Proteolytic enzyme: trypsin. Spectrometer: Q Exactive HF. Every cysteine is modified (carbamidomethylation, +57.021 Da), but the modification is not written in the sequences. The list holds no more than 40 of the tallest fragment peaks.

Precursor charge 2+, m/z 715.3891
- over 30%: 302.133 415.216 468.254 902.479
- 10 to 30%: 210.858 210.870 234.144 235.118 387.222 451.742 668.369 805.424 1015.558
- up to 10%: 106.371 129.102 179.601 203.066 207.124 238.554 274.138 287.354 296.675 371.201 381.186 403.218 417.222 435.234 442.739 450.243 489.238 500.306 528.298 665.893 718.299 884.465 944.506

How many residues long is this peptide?
Its length is 13 residues.

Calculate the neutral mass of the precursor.
M = (m/z − 1.00728) × 2 = 1428.764 Da.

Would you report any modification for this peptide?
The answer is no.

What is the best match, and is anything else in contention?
{"SDVILPHTVPHSK": "90%"}

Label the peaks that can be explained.
129.10	y1-H2O
203.07	b2
207.12	int. PH-CO
234.14	y2
235.12	int. PH
274.14	a3
302.13	b3
371.20	y3
387.22	a4
403.22	y7++
415.22	b4
435.23	int. PHTV
442.74	y8-H2O++
450.24	y4-H2O
451.74	y8++
468.25	y4
500.31	a5
528.30	b5
668.37	y6
805.42	y7
884.47	y8-H2O
902.48	y8
944.51	b9-H2O
1015.56	y9